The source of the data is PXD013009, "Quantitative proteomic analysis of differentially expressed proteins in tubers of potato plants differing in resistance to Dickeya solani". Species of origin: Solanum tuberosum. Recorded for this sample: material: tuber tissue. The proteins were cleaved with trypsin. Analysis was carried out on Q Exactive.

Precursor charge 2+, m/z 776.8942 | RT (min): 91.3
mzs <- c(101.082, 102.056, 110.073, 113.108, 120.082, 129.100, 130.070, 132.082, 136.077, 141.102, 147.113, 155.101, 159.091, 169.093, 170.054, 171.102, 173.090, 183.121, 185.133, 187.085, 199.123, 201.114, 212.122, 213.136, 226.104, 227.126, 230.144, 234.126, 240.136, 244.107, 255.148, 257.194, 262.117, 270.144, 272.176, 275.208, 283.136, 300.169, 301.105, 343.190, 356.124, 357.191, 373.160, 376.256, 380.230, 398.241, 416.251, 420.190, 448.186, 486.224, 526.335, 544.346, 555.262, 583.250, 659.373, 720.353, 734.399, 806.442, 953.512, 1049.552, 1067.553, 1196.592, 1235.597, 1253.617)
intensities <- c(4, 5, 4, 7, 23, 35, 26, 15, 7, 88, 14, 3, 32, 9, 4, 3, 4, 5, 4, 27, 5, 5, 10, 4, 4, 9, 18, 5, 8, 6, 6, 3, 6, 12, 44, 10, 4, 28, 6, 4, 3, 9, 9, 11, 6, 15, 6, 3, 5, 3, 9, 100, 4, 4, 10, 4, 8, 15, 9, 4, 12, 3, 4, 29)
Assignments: y(1) = 147.113 | y(2) = 275.208 | y(3) = 376.256 | y(5) = 544.346 | y(6) = 659.373 | y(7) = 806.442 | y(8) = 953.512 | y(9) = 1067.553 | y(10) = 1196.592 | y(11) = 1253.617 | y(12)^2 = 720.353 | b(2) = 300.169 | b(3) = 357.191 | y(5)-18 = 526.335 | y(9)-18 = 1049.552 | y(11)-18 = 1235.597 | b(5)-17 = 583.250 | a(2) = 272.176 | internal NF-28 = 234.126 | internal WG = 244.107 | internal NF = 262.117 | internal PAT = 270.144 | internal PATK = 398.241 | internal GENF = 448.186 | Imm-E = 102.056 | Imm-F = 120.082 | Imm-W = 159.091
Proposed sequence: LWGENFFDPATKK
Confidence: 99%
Monoisotopic mass: 1551.7722 Da; Mass error: +1.1 ppm; Explained intensity: 53%; Bond coverage: 11 of 12; Species: Solanum tuberosum; Precursor neutral mass: 1551.774 Da; Order not shown by the fragments: P9-A10